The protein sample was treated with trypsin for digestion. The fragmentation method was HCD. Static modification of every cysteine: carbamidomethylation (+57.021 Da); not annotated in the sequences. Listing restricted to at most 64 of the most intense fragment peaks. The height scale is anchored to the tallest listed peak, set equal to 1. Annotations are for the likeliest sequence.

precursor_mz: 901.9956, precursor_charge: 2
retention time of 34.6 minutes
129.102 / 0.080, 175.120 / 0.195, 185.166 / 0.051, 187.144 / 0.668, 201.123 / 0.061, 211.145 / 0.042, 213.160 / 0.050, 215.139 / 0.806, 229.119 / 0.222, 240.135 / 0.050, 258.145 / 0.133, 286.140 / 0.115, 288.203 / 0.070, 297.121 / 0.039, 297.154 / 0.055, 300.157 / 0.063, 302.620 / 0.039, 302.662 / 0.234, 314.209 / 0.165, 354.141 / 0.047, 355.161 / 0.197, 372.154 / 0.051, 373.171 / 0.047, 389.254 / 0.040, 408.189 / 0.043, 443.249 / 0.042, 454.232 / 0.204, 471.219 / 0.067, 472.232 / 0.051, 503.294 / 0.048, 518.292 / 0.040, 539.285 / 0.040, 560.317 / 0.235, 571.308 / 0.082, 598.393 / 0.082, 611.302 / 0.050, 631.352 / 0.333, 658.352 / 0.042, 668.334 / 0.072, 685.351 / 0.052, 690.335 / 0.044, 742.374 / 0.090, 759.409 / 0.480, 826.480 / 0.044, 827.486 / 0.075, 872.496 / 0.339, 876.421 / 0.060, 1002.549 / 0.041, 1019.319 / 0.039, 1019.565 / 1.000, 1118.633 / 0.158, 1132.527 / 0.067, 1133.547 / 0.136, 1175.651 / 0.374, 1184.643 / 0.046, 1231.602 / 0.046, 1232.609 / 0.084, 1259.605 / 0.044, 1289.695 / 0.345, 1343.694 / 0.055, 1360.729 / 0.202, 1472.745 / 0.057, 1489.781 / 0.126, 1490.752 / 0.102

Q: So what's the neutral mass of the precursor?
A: The expression (m/z − 1.00728) × 2 evaluates to 1801.977 Da.

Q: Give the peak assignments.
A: y1 +R at 175.12; y2 +I at 288.20; y4 +SQ at 503.29; y5 +G at 560.32; y6 +A at 631.35; y7 +Q at 759.41; y8 +I at 872.50; y9 +F at 1019.57; y10 +V at 1118.63; y11 +G at 1175.65; y12 +N at 1289.70; y13 +A at 1360.73; y14 +E at 1489.78; b2 +TL at 215.14; b3 +V at 314.21; b4 +E at 443.25; b7 +ANG at 685.35; y14-NH3 at 1472.75; b6-NH3 at 611.30; a2 at 187.14; int. LV-CO at 185.17; int. VE-CO at 201.12; int. LV at 213.16; int. VE at 229.12; int. VEA at 300.16; int. EANG at 372.15

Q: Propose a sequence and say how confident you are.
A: TLVEANGVFIQAGSQIR 99%

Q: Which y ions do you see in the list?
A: y1, y2, y4, y5, y6, y7, y8, y9, y10, y11, y12, y13 and y14.

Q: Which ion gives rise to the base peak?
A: m/z 1019.565: y9, the last 9 residues (FIQAGSQIR), charge 1+.

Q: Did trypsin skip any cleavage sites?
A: No site was missed.

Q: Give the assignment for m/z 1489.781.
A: m/z 1489.781 corresponds to y14, i.e. the last 14 residues (EANGVFIQAGSQIR), charge 1+.